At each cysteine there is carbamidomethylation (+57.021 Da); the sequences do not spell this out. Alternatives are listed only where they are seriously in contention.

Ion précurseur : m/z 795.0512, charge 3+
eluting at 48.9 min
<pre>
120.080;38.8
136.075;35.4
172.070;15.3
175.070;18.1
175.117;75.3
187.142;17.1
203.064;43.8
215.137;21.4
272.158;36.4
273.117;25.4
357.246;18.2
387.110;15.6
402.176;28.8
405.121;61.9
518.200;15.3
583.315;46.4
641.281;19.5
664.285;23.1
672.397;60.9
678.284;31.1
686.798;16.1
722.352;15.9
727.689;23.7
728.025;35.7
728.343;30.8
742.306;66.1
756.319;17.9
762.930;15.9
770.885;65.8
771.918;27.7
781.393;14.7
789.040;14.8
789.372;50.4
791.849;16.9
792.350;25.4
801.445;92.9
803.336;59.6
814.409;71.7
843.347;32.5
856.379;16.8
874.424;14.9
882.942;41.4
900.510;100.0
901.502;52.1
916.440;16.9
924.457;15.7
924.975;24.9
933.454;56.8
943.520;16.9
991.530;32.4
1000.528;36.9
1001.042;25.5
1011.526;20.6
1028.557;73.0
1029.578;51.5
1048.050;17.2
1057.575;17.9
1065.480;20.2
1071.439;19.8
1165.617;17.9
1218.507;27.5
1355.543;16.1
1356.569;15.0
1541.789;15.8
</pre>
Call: SDSDITHSPMFHQVEGLLVDR
Estimated confidence: 99%
Error: +1.8 ppm | Share of listed intensity explained: 69% | Bond coverage: 13 of 20 | Order not shown by the fragments: S1-D2, S3-D4, P9-M10, G16-D20
What each peak is:
<pre>
120.080;38.8 [immonium F]
136.075;35.4 [?]
172.070;15.3 [?]
175.070;18.1 [a2]
175.117;75.3 [y1]
187.142;17.1 [int IT-CO]
203.064;43.8 [b2]
215.137;21.4 [int IT]
272.158;36.4 [?]
273.117;25.4 [y2-NH3]
357.246;18.2 [?]
387.110;15.6 [b4-H2O]
402.176;28.8 [?]
405.121;61.9 [b4]
518.200;15.3 [b5]
583.315;46.4 [y10++]
641.281;19.5 [int PMFHQ]
664.285;23.1 [?]
672.397;60.9 [y6]
678.284;31.1 [b12++]
686.798;16.1 [?]
722.352;15.9 [?]
727.689;23.7 [y19+++]
728.025;35.7 [y19+++ 13C]
728.343;30.8 [?]
742.306;66.1 [b13++]
756.319;17.9 [b7]
762.930;15.9 [?]
770.885;65.8 [y13++]
771.918;27.7 [?]
781.393;14.7 [?]
789.040;14.8 [precursor-H2O+++]
789.372;50.4 [precursor-NH3+++]
791.849;16.9 [b14++]
792.350;25.4 [b14++ 13C]
801.445;92.9 [y7]
803.336;59.6 [?]
814.409;71.7 [y14++]
843.347;32.5 [b8]
856.379;16.8 [b15++]
874.424;14.9 [y15-NH3++]
882.942;41.4 [y15++]
900.510;100.0 [y8]
901.502;52.1 [?]
916.440;16.9 [?]
924.457;15.7 [y16-H2O++]
924.975;24.9 [y16-NH3++]
933.454;56.8 [y16++]
943.520;16.9 [?]
991.530;32.4 [?]
1000.528;36.9 [?]
1001.042;25.5 [?]
1011.526;20.6 [y9-NH3]
1028.557;73.0 [y9]
1029.578;51.5 [?]
1048.050;17.2 [?]
1057.575;17.9 [?]
1065.480;20.2 [?]
1071.439;19.8 [b10]
1165.617;17.9 [y10]
1218.507;27.5 [b11]
1355.543;16.1 [b12]
1356.569;15.0 [?]
1541.789;15.8 [?]
</pre>

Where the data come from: The digestion used trypsin. Data were collected with HCD fragmentation on Orbitrap Exploris 480.